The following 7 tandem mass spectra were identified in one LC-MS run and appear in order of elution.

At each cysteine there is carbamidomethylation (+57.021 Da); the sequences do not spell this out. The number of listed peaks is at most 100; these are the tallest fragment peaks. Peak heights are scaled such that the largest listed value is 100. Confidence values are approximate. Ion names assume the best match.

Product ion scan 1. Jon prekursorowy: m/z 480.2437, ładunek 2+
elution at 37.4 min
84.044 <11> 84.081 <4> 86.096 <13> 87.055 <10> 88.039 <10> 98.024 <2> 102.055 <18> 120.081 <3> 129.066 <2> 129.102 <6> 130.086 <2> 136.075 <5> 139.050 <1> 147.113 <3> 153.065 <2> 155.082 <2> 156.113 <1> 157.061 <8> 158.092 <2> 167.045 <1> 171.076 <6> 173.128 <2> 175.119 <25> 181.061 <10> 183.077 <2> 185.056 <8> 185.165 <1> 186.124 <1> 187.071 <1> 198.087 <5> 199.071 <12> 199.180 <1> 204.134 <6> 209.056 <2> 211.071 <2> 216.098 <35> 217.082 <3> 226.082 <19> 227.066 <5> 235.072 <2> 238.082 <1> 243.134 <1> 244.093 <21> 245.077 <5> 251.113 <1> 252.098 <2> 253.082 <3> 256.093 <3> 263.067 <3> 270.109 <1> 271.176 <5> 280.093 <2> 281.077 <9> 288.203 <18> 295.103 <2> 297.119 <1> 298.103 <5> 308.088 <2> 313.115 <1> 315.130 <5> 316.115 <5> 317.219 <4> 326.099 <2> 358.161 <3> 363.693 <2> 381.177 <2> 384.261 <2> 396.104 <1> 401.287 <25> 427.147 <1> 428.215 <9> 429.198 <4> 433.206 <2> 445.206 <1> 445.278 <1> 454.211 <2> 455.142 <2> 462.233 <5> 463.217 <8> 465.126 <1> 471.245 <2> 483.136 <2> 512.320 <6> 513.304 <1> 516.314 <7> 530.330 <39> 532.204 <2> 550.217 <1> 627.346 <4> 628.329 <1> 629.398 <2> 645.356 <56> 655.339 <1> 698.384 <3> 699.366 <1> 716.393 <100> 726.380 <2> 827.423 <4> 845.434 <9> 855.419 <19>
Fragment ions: 175.119 y1+, 288.203 y2+, 401.287 y3+, 530.330 y4+, 645.356 y5+, 716.393 y6+, 845.434 y7+, 244.093 b2+, 315.130 b3+, 158.092 y1-NH3+, 271.176 y2-NH3+, 384.261 y3-NH3+, 512.320 y4-H2O+, 513.304 y4-NH3+, 627.346 y5-H2O+, 628.329 y5-NH3+, 698.384 y6-H2O+, 699.366 y6-NH3+, 827.423 y7-H2O+, 226.082 b2-H2O+, 227.066 b2-NH3+, 297.119 b3-H2O+, 298.103 b3-NH3+, 87.055 a1+, 216.098 a2+, 187.071 AD internal, 217.082 DE-CO internal, 243.134 EL internal, 245.077 DE internal, 316.115 EAD internal, 358.161 DEL internal, 429.198 ADEL internal, 471.245 DELL internal, 84.044 immonium E-H2O, 86.096 immonium L/I, 88.039 immonium D, 102.055 immonium E
Matches:
1) NEADELLR - 0.99
PTMs: none
Chemical formula: C39H66N12O16
Protein: ATP-dependent Clp protease proteolytic subunit (KIW84_042131, A0A9D4XC21)
Organism: Pisum sativum

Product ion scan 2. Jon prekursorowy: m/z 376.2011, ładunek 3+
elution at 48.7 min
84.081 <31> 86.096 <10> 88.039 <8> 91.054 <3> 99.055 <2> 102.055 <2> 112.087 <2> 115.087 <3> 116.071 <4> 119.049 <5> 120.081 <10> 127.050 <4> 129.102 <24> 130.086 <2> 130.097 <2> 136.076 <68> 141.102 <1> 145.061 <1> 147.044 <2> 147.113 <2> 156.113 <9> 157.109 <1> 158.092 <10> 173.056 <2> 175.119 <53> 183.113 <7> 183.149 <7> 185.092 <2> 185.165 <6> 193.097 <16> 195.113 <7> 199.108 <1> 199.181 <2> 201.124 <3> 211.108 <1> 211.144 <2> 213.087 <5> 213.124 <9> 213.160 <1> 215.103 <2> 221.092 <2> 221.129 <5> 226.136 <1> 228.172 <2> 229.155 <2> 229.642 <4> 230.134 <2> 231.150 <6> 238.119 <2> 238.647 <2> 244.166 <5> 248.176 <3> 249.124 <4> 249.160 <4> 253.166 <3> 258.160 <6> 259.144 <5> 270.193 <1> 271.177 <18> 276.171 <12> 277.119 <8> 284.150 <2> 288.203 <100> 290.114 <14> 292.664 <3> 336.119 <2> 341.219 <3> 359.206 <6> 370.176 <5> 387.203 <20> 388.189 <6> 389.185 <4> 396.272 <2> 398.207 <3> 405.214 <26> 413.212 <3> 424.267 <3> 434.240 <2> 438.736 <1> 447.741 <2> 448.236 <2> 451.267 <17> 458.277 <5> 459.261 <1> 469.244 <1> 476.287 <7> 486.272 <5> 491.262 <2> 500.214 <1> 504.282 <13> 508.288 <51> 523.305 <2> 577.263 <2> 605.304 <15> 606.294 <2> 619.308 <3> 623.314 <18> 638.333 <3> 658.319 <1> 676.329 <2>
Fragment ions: 175.119 y1+, 288.203 y2+, 451.267 y3+, 226.136 y3++, 508.288 y4+, 623.314 y5+, 276.171 b2+, 405.214 b3+, 504.282 b4+, 619.308 b5+, 676.329 b6+, 157.109 y1-H2O+, 158.092 y1-NH3+, 270.193 y2-H2O+, 271.177 y2-NH3+, 434.240 y3-NH3+, 491.262 y4-NH3+, 605.304 y5-H2O+, 606.294 y5-NH3+, 258.160 b2-H2O+, 259.144 b2-NH3+, 387.203 b3-H2O+, 388.189 b3-NH3+, 486.272 b4-H2O+, 658.319 b6-H2O+, 248.176 a2+, 476.287 a4+, 145.061 DG-CO internal, 173.056 DG internal, 193.097 GY-CO internal, 215.103 VD internal, 221.092 GY internal, 249.124 FE-CO internal, 277.119 FE internal, 336.119 DGY internal, 84.081 immonium K-NH3, 86.096 immonium L/I, 88.039 immonium D, 102.055 immonium E, 112.087 immonium R-NH3, 120.081 immonium F, 136.076 immonium Y
Matches:
1) KFEVDGYLR - 0.99
PTMs: none
Chemical formula: C52H79N13O15
Protein: Protein SLOW GREEN 1, chloroplastic (KIW84_072198, A0A9D4ZX40)
Organism: Pisum sativum

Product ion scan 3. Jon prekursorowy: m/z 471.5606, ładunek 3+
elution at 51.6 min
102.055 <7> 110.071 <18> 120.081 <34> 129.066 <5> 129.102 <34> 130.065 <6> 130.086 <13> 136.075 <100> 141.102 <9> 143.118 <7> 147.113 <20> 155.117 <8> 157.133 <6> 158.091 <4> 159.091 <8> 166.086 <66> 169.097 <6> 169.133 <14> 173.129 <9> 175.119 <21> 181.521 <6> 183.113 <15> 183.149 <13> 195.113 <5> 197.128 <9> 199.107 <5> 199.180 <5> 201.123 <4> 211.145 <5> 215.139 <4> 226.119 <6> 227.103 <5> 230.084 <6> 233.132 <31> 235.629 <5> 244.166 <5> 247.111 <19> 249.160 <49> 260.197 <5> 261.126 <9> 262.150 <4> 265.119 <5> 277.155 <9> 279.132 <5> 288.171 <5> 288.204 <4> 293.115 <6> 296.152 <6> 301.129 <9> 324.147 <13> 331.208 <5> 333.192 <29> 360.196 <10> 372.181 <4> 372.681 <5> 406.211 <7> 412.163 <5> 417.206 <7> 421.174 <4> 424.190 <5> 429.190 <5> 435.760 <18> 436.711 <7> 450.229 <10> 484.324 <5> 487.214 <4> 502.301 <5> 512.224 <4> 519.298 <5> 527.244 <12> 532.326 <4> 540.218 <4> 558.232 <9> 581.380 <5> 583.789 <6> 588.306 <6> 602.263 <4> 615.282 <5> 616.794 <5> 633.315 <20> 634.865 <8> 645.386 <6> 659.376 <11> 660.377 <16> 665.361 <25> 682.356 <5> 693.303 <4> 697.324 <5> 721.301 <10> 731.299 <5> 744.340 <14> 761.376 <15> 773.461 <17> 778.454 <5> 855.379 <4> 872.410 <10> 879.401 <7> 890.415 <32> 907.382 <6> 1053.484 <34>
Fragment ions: 147.113 y1+, 333.192 y2+, 235.629 y3++, 633.315 y4+, 761.376 y5+, 890.415 y6+, 1053.484 y7+, 527.244 y7++, 583.789 y8++, 247.111 b2+, 360.196 b3+, 129.102 y1-H2O+, 130.086 y1-NH3+, 744.340 y5-NH3+, 372.681 y5-NH3++, 872.410 y6-H2O+, 436.711 y6-H2O++, 183.113 b2-CH4SO+, 588.306 b5-CH4SO+, 450.229 precursor-CH4SO+++, 421.174 YEQ internal, 424.190 M[Oxidation]LY internal, 429.190 QYH internal, 558.232 EQYH internal, 102.055 immonium E, 110.071 immonium H, 136.075 immonium Y, 159.091 immonium W
Matches:
1) VM[Oxidation]LYEQYHWK - 0.99
PTMs: oxidation on M2
Chemical formula: C67H93N15O17S
Protein: Uncharacterized protein (KIW84_061989, A0A9D5A582)
Organism: Pisum sativum

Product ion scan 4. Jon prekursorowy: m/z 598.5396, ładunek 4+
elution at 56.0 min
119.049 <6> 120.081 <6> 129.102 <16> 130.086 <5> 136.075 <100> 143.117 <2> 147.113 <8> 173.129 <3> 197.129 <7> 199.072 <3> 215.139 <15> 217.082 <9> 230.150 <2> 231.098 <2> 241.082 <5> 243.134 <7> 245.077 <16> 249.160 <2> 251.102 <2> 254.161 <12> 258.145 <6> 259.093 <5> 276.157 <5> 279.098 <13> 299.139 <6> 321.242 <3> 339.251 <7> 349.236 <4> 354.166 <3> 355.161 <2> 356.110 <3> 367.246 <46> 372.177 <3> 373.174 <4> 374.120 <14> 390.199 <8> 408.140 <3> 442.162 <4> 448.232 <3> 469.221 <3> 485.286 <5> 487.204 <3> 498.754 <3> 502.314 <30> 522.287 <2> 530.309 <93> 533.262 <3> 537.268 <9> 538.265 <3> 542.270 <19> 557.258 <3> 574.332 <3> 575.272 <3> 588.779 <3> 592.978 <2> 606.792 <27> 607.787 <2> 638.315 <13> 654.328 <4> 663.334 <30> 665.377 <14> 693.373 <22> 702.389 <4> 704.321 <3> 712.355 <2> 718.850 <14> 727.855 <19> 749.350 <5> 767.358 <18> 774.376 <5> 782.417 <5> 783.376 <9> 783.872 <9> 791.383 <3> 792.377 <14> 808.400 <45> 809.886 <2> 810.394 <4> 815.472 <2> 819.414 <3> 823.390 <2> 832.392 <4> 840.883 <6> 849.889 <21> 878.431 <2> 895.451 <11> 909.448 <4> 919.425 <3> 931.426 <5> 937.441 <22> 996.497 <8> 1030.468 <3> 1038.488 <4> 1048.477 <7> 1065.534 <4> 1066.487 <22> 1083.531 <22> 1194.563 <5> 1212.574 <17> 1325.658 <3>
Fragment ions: 147.113 y1+, 276.157 y2+, 390.199 y3+, 537.268 y4+, 638.315 y5+, 767.358 y6+, 895.451 y7+, 448.232 y7++, 996.497 y8+, 498.754 y8++, 1083.531 y9+, 542.270 y9++, 1212.574 y10+, 606.792 y10++, 1325.658 y11+, 663.334 y11++, 727.855 y12++, 792.377 y13++, 849.889 y14++, 931.426 y15++, 254.161 b2+, 367.246 b3+, 530.309 b4+, 693.373 b5+, 808.400 b6+, 937.441 b7+, 469.221 b7++, 1066.487 b8+, 129.102 y1-H2O+, 130.086 y1-NH3+, 258.145 y2-H2O+, 373.174 y3-NH3+, 749.350 y6-H2O+, 878.431 y7-NH3+, 533.262 y9-H2O++, 1194.563 y10-H2O+, 654.328 y11-H2O++, 718.850 y12-H2O++, 783.376 y13-H2O++, 840.883 y14-H2O++, 349.236 b3-H2O+, 919.425 b7-H2O+, 1048.477 b8-H2O+, 339.251 a3+, 502.314 a4+, 665.377 a5+, 909.448 a7+, 1038.488 a8+, 199.072 ES-H2O internal, 215.139 EI-CO internal, 217.082 ES internal, 230.150 TK internal, 231.098 ET internal, 241.082 EE-H2O internal, 243.134 EI internal, 245.077 DE internal, 251.102 YD-CO internal, 259.093 EE internal, 279.098 YD internal, 354.166 EEI-H2O internal, 356.110 DEE-H2O internal, 372.177 EEI internal, 374.120 DEE internal, 408.140 YDE internal, 442.162 YYD internal, 487.204 DEEI internal, 120.081 immonium F, 136.075 immonium Y, 783.872 y13-H2O++ isotope
Matches:
1) RPIYYDEEIESTKETFNEK - 0.99
PTMs: none
Chemical formula: C106H159N25O38
Protein: Uncharacterized protein (KIW84_040770, A0A9D5ANH0)
Organism: Pisum sativum

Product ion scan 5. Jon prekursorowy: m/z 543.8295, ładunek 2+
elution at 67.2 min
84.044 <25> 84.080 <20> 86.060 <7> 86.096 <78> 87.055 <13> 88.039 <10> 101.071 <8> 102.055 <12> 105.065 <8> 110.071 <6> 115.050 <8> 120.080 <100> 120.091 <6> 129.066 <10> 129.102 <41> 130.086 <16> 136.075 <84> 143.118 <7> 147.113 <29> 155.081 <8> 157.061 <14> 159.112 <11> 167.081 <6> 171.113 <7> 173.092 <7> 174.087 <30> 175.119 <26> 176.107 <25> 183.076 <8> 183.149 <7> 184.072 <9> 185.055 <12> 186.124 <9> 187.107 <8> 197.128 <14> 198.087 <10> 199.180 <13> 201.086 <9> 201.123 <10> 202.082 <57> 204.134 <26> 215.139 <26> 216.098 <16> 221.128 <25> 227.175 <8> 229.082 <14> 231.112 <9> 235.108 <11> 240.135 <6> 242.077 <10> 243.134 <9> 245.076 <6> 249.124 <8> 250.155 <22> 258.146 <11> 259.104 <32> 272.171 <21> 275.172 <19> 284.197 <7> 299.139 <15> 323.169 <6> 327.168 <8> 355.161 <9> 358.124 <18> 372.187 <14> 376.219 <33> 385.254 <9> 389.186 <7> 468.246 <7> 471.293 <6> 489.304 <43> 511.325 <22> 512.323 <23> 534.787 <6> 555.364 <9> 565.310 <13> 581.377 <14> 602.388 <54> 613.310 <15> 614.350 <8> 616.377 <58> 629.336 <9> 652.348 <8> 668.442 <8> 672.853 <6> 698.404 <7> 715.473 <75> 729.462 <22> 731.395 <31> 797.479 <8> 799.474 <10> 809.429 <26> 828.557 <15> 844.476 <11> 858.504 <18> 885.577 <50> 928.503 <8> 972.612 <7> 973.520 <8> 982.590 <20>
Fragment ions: 147.113 y1+, 204.134 y2+, 275.172 y3+, 376.219 y4+, 489.304 y5+, 602.388 y6+, 715.473 y7+, 828.557 y8+, 885.577 y9+, 972.612 y10+, 202.082 b2+, 259.104 b3+, 372.187 b4+, 129.102 y1-H2O+, 130.086 y1-NH3+, 186.124 y2-H2O+, 187.107 y2-NH3+, 258.146 y3-NH3+, 471.293 y5-H2O+, 184.072 b2-H2O+, 185.055 b2-NH3+, 242.077 b3-NH3+, 355.161 b4-NH3+, 468.246 b5-NH3+, 87.055 a1+, 174.087 a2+, 284.197 GLL internal, 84.080 immonium K-NH3, 86.096 immonium L/I
Matches:
1) NSGLLILTAGK - 0.99
PTMs: none
Chemical formula: C48H87N13O15
Protein: acetylornithine transaminase (KIW84_034826, A0A9D5B529)
Organism: Pisum sativum

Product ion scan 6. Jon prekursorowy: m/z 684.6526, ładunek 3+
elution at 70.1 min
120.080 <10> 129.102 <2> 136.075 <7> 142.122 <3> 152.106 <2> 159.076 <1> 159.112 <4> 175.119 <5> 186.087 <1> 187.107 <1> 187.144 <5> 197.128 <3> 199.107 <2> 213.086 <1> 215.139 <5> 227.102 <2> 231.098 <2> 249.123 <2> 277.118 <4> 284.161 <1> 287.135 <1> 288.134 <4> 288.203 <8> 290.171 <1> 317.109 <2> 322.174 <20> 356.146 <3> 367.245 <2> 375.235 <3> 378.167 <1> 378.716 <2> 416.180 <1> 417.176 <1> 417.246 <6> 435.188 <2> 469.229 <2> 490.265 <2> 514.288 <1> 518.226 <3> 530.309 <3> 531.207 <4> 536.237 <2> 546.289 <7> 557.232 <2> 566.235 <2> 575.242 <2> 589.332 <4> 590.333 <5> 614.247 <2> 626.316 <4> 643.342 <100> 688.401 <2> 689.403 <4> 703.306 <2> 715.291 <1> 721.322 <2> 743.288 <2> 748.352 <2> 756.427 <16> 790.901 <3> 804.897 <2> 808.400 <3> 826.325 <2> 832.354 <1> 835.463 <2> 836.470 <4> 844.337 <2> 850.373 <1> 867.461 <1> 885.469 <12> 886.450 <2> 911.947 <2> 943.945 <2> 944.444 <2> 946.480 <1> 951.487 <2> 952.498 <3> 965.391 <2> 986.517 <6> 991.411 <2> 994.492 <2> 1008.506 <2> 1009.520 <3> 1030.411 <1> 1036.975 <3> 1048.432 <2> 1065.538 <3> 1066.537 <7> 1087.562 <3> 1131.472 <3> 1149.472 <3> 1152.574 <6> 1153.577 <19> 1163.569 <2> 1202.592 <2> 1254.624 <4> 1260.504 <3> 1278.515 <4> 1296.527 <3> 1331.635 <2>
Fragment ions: 175.119 y1+, 288.203 y2+, 417.246 y3+, 546.289 y4+, 643.342 y5+, 322.174 y5++, 756.427 y6+, 378.716 y6++, 885.469 y7+, 986.517 y8+, 1087.562 y9+, 1202.592 y10+, 1331.635 y11+, 159.076 b2+, 435.188 b4+, 536.237 b5+, 721.322 b7+, 965.391 b9+, 1296.527 b12+, 626.316 y5-NH3+, 867.461 y7-H2O+, 288.134 b3-H2O+, 417.176 b4-H2O+, 518.226 b5-H2O+, 575.242 b6-H2O+, 703.306 b7-H2O+, 832.354 b8-H2O+, 1048.432 b10-H2O+, 1149.472 b11-H2O+, 1278.515 b12-H2O+, 186.087 GQ internal, 199.107 PE-CO internal, 213.086 ET-H2O internal, 227.102 PE internal, 231.098 ET internal, 249.123 TF internal, 277.118 FE internal, 287.135 TGQ internal, 356.146 PEE internal, 378.167 TFE internal, 416.180 ETGQ internal, 469.229 EIPE internal, 120.080 immonium F
Matches:
1) GTFETGQEDTTEIPEELR - 0.99
PTMs: none
Chemical formula: C86H134N22O36
Protein: Inactive ATP-dependent zinc metalloprotease FTSHI 4 (KIW84_051984, A0A9D4WMH4)
Organism: Pisum sativum

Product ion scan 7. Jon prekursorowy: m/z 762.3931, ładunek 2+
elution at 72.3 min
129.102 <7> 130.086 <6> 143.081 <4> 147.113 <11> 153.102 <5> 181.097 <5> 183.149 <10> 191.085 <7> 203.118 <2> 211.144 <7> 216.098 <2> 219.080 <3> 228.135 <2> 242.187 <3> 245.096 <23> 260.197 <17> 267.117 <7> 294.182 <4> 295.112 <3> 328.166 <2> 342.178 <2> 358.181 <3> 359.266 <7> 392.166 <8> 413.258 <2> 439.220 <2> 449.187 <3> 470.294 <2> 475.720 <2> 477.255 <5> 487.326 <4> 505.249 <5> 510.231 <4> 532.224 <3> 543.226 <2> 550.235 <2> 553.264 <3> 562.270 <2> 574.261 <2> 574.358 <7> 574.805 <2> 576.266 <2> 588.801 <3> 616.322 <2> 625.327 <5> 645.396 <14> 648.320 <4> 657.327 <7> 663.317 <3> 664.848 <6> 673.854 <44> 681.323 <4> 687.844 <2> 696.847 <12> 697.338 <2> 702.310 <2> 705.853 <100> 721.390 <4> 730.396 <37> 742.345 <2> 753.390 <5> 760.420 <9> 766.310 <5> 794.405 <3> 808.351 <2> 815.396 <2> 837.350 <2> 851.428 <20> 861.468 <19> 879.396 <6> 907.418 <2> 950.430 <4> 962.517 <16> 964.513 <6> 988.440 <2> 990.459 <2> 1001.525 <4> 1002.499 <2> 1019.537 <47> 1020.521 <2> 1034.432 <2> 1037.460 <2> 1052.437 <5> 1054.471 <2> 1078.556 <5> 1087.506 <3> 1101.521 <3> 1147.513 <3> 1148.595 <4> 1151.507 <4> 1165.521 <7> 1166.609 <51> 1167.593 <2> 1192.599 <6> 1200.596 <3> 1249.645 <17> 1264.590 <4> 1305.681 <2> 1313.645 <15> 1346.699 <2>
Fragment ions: 147.113 y1+, 260.197 y2+, 359.266 y3+, 487.326 y4+, 574.358 y5+, 645.396 y6+, 760.420 y7+, 861.468 y8+, 962.517 y9+, 1019.537 y10+, 1166.609 y11+, 1313.645 y12+, 657.327 y12++, 705.853 y13++, 211.144 b2+, 358.181 b3+, 505.249 b4+, 562.270 b5+, 663.317 b6+, 879.396 b8+, 950.430 b9+, 1037.460 b10+, 1165.521 b11+, 1264.590 b12+, 129.102 y1-H2O+, 130.086 y1-NH3+, 242.187 y2-H2O+, 470.294 y4-NH3+, 1001.525 y10-H2O+, 1148.595 y11-H2O+, 574.805 y11-H2O++, 1249.645 y12-CH4SO+, 625.327 y12-CH4SO++, 648.320 y12-H2O++, 1346.699 y13-CH4SO+, 673.854 y13-CH4SO++, 696.847 y13-H2O++, 697.338 y13-NH3++, 294.182 b3-CH4SO+, 815.396 b8-CH4SO+, 1101.521 b11-CH4SO+, 1147.513 b11-H2O+, 1200.596 b12-CH4SO+, 183.149 a2+, 477.255 a4+, 730.396 precursor-CH4SO++, 753.390 precursor-H2O++, 216.098 SQ internal, 228.135 QV internal, 245.096 PM[Oxidation] internal, 267.117 M[Oxidation]F-CO internal, 295.112 M[Oxidation]F internal, 392.166 PM[Oxidation]F internal, 449.187 PM[Oxidation]FG internal, 550.235 PM[Oxidation]FGT internal
Matches:
1) LPM[Oxidation]FGTTDASQVLK - 0.99
PTMs: oxidation on M3
Chemical formula: C67H110N16O22S

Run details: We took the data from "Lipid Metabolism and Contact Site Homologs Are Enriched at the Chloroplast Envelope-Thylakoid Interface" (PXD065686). The sample was taken from Lathyrus oleraceus. Conditions of this sample: material: chloroplast membrane fraction; extract: sucrose gradient membrane fraction, in-gel tryptic digest. The protease here was trypsin. Tandem mass spectra were obtained on Orbitrap Eclipse.